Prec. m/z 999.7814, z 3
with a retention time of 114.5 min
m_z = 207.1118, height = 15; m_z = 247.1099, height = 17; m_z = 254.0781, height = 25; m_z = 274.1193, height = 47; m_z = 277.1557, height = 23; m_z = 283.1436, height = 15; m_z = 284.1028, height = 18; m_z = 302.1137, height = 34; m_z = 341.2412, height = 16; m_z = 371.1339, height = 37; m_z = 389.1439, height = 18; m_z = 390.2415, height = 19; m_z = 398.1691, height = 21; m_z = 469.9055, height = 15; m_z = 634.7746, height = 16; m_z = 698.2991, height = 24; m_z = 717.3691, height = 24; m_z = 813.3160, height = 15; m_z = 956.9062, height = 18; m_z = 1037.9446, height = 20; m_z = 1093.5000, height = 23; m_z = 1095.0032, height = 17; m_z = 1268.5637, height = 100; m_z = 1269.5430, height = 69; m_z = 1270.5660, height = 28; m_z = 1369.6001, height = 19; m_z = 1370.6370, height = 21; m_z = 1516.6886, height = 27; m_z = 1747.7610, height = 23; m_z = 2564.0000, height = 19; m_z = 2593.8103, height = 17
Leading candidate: DWSFYLLYYTEFTPTEKDEYAC(cam)R
Match confidence: 90%
Modified residues: carbamidomethylation on C22
Share of listed intensity explained: 55%
Species: Homo sapiens
Measured neutral mass: 2996.322 Da
Fragment matches:
| m/z | ion |
|---|---|
| 698.30 | y5+ |
| 813.32 | y6+ |
| 1268.56 | y10+ |
| 634.77 | y10++ |
| 1369.60 | y11+ |
| 1516.69 | y12+ |
| 1093.50 | y17++ |
| 302.11 | b2+ |
| 389.14 | b3+ |
| 284.10 | b2-H2O+ |
| 371.13 | b3-H2O+ |
| 274.12 | a2+ |
| 277.16 | internal YL |
| 390.24 | internal YLL |
| 398.17 | internal SFY |

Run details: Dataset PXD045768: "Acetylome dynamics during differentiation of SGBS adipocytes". Sample: Homo sapiens. Conditions of this sample: strain: SGBS; material: differentiating adipocytes (cells); treatment: adipogenic differentiation; extract: acetyl-lysine immunoaffinity enriched peptides. Digestion protease: trypsin. Measured on Q Exactive HF.